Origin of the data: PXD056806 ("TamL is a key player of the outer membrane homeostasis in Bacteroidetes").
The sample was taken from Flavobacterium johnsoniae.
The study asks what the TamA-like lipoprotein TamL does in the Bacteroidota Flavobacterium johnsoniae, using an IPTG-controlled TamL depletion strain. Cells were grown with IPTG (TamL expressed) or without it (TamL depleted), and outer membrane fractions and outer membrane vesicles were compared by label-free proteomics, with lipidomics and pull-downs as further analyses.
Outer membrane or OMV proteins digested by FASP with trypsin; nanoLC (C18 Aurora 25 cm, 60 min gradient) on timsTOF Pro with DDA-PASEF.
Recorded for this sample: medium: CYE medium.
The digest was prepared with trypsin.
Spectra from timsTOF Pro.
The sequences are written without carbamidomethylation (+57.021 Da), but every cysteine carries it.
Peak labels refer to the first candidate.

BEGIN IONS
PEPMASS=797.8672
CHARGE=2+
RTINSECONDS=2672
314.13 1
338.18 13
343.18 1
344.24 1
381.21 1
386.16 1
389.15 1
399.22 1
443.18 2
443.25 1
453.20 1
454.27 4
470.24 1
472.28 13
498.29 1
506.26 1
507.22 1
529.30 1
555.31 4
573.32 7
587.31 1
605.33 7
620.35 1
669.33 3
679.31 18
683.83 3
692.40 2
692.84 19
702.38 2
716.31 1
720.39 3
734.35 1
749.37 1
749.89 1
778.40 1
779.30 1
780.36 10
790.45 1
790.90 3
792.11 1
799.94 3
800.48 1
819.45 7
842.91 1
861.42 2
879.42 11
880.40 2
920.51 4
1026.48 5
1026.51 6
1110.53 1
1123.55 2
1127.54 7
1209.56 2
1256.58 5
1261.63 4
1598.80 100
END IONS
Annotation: 1209.56 y10; 669.33 y11(2+); 386.16 b4; 716.31 b13-NH3(2+)
Peptide call: GAEQSYCILMTGHK 60%; else other 40%
Observed mass: 1593.720 Da